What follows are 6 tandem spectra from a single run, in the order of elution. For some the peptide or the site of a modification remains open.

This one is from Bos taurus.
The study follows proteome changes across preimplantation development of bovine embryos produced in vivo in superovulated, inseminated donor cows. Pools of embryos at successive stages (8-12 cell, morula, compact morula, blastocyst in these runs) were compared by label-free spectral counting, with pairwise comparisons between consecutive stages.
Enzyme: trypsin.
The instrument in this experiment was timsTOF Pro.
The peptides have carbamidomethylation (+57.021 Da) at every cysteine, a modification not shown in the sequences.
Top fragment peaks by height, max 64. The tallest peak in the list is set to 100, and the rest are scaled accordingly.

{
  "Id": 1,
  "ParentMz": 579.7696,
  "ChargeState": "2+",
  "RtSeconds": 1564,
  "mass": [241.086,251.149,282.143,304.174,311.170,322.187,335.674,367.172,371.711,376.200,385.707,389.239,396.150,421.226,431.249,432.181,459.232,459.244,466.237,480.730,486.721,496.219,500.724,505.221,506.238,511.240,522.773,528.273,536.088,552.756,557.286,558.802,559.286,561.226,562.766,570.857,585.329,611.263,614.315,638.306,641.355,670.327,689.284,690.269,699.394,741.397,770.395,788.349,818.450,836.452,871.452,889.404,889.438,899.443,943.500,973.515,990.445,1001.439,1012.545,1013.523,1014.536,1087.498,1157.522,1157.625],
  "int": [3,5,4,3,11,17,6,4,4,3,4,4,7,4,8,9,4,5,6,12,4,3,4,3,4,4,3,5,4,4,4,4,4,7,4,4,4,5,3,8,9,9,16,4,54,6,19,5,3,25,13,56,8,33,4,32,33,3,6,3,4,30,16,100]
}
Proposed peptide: APTTVQEEHF
Reliability: 0.99
Could also be: n/a
Precursor error: -9.2 ppm
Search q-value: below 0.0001
Annotation: 432.181 is y3 | 561.226 is y4 | 689.284 is y5 | 788.349 is y6 | 889.404 is y7 | 990.445 is y8 | 1087.498 is y9 | 486.721 is y8-H2O++ | 396.150 is int(EEH)

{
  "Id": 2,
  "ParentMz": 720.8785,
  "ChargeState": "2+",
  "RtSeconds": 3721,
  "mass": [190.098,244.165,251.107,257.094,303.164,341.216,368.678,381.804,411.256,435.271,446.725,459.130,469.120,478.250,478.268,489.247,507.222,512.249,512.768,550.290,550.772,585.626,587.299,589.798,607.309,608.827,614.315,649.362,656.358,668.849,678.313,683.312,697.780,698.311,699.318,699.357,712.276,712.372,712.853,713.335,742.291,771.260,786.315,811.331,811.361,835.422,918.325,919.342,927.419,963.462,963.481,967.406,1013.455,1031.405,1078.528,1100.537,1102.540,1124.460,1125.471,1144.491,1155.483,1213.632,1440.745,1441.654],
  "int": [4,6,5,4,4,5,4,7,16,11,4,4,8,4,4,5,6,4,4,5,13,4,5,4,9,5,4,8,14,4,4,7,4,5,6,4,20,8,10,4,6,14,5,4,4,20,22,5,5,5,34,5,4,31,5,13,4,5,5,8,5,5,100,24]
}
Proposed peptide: NLLHQDAVDLFR
Reliability: 0.99
Could also be: n/a
Precursor error: -6.7 ppm
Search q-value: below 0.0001
Annotation: 435.271 is y3 | 550.290 is y4 | 649.362 is y5 | 835.422 is y7 | 963.481 is y8 | 1100.537 is y9 | 550.772 is y9++ | 1213.632 is y10 | 607.309 is y10++ | 341.216 is b3 | 478.268 is b4 | 1102.540 is b10-NH3 | 712.372 is p-NH3++ | 1440.745 is p

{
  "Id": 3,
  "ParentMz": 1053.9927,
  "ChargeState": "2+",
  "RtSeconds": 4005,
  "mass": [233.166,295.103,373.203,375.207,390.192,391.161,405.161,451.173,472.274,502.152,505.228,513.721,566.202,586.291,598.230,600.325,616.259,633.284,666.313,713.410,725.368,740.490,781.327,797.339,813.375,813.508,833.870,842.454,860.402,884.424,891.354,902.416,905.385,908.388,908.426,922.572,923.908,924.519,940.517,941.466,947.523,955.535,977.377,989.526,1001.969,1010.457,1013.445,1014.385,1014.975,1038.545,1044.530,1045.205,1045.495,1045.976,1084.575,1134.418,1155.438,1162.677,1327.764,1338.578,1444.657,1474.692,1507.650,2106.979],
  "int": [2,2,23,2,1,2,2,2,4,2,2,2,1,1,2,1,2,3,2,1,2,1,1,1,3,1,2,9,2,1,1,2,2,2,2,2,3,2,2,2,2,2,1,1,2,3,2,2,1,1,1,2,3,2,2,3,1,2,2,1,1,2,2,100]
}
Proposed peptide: FLEDQM(ox)QDEIEIQVPEK
Reliability: 0.99
Could also be: n/a
Precursor error: -5.6 ppm
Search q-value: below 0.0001
Annotation: 373.203 is y3 | 472.274 is y4 | 600.325 is y5 | 713.410 is y6 | 842.454 is y7 | 955.535 is y8 | 1084.575 is y9 | 1474.692 is y12 | 923.908 is y15++ | 390.192 is b3 | 505.228 is b4 | 633.284 is b5 | 908.388 is b7 | 1507.650 is b12 | 616.259 is b5-NH3 | 891.354 is b7-NH3 | 1134.418 is b9-H2O | 233.166 is a2 | 1045.495 is p-NH3++ | 2106.979 is p

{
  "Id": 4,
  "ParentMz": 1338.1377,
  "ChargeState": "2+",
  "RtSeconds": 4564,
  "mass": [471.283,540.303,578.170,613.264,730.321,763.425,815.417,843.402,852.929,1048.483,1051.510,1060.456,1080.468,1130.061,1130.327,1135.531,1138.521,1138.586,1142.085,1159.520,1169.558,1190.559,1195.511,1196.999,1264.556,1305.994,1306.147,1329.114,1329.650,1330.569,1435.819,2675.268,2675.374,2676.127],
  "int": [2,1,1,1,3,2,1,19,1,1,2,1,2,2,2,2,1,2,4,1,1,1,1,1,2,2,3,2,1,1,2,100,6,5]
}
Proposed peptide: LTSDPTDIPVVCLESDNGNIM(ox)IQK
Reliability: 0.60
Could also be: n/a
Annotation: 1135.531 is y10 | 1264.556 is y11 | 730.321 is b7 | 843.402 is b8 | 1138.586 is b11 | 1329.114 is p-H2O++ | 2675.268 is p

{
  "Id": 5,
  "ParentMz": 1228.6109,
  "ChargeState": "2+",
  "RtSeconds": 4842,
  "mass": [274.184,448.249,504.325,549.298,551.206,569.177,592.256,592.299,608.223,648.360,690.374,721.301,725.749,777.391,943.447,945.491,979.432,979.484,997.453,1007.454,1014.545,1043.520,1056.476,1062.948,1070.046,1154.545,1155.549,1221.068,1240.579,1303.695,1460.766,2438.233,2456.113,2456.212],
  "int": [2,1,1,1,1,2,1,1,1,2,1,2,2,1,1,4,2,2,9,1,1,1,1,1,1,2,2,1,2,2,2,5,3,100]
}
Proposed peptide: YSGQDGLYIGVSLASPAEVTSSVR
Reliability: 0.90
Could also be: n/a
Precursor error: -6.4 ppm
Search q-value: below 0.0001
Annotation: 274.184 is y2 | 448.249 is y4 | 549.298 is y5 | 648.360 is y6 | 777.391 is y7 | 945.491 is y9 | 1303.695 is y13 | 551.206 is b5 | 608.223 is b6 | 721.301 is b7 | 997.453 is b9 | 1240.579 is b12 | 979.432 is b9-H2O | 2456.212 is p

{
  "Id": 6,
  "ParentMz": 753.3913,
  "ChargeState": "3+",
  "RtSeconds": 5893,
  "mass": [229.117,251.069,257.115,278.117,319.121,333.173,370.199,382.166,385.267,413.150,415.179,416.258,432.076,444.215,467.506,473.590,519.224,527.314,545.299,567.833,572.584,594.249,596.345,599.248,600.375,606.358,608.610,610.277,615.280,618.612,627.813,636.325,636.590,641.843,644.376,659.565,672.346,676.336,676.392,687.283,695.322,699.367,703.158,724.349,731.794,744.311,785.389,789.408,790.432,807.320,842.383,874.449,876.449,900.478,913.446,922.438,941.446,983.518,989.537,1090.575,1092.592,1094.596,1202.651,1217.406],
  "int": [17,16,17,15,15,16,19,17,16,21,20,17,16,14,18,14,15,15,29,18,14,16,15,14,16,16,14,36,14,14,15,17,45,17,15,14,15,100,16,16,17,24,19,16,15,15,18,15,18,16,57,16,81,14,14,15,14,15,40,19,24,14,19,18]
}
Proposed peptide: DVVENGEVVVQTLSLMEQLR
Reliability: 0.90
Could also be: n/a
Precursor error: -4.6 ppm
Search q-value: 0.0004
Annotation: 416.258 is y3 | 545.299 is y4 | 676.336 is y5 | 789.408 is y6 | 876.449 is y7 | 989.537 is y8 | 1090.575 is y9 | 842.383 is b8 | 941.446 is b9